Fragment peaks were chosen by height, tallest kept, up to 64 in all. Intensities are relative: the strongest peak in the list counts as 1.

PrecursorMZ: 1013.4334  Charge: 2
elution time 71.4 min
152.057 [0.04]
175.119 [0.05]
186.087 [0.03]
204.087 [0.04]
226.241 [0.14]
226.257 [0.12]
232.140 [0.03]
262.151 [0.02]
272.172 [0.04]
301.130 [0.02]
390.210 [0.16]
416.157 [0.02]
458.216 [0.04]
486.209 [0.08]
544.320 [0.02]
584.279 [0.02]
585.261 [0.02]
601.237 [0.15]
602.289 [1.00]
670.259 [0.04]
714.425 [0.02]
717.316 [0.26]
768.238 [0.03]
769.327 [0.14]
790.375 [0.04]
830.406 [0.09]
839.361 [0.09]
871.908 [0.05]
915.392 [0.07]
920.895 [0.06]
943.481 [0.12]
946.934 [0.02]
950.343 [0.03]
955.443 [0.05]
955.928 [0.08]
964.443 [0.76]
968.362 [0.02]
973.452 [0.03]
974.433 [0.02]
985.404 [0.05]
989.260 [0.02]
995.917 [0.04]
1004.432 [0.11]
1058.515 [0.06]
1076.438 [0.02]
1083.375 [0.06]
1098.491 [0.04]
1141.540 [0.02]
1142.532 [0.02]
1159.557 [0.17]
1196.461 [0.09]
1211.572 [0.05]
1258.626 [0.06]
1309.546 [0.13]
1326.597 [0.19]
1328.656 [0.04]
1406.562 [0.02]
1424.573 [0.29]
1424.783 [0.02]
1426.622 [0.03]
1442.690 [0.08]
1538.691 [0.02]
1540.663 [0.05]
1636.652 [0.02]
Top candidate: GQYHDS[+79.9663]VTDIIDPDQSR - 0.99
Elemental formula: C81H125N24O35P
Share of listed intensity explained: 85%
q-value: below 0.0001
Observed mass: 2024.852 Da
Ions assigned:
152.057 [0.04] = n/a
175.119 [0.05] = y1
186.087 [0.03] = b2
204.087 [0.04] = n/a
226.241 [0.14] = n/a
226.257 [0.12] = n/a
232.140 [0.03] = n/a
262.151 [0.02] = y2
272.172 [0.04] = n/a
301.130 [0.02] = internal YH
390.210 [0.16] = y3
416.157 [0.02] = internal YHD
458.216 [0.04] = a4
486.209 [0.08] = b4
544.320 [0.02] = n/a
584.279 [0.02] = y5-H2O
585.261 [0.02] = y5-NH3
601.237 [0.15] = b5
602.289 [1.00] = y5
670.259 [0.04] = b6-H3PO4
714.425 [0.02] = n/a
717.316 [0.26] = y6
768.238 [0.03] = b6
769.327 [0.14] = b7-H3PO4
790.375 [0.04] = y14-H3PO4 2+
830.406 [0.09] = y7
839.361 [0.09] = y14 2+
871.908 [0.05] = y15-H3PO4 2+
915.392 [0.07] = n/a
920.895 [0.06] = y15 2+
943.481 [0.12] = y8
946.934 [0.02] = n/a
950.343 [0.03] = b8-H2O
955.443 [0.05] = n/a
955.928 [0.08] = n/a
964.443 [0.76] = p-H3PO4 2+
968.362 [0.02] = b8
973.452 [0.03] = n/a
974.433 [0.02] = n/a
985.404 [0.05] = b9-H3PO4
989.260 [0.02] = n/a
995.917 [0.04] = n/a
1004.432 [0.11] = p-H2O 2+
1058.515 [0.06] = y9
1076.438 [0.02] = n/a
1083.375 [0.06] = b9
1098.491 [0.04] = b10-H3PO4
1141.540 [0.02] = y10-H2O
1142.532 [0.02] = y10-NH3
1159.557 [0.17] = y10
1196.461 [0.09] = b10
1211.572 [0.05] = b11-H3PO4
1258.626 [0.06] = y11
1309.546 [0.13] = b11
1326.597 [0.19] = b12-H3PO4
1328.656 [0.04] = n/a
1406.562 [0.02] = b12-H2O
1424.573 [0.29] = b12
1424.783 [0.02] = n/a
1426.622 [0.03] = n/a
1442.690 [0.08] = y13-H3PO4
1538.691 [0.02] = b14-H3PO4
1540.663 [0.05] = y13
1636.652 [0.02] = b14

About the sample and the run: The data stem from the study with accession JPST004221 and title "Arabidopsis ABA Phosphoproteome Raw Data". Sampled organism(s): Arabidopsis thaliana. The sample: strain: Col-0; genotype: wild type; material: root; treatment: abscisic acid (ABA); dose: 50 µM; time: 0 min; extract: phosphopeptide enrichment (HAMMOC). Peptides were generated by digestion with trypsin. These are HCD spectra acquired on Q Exactive.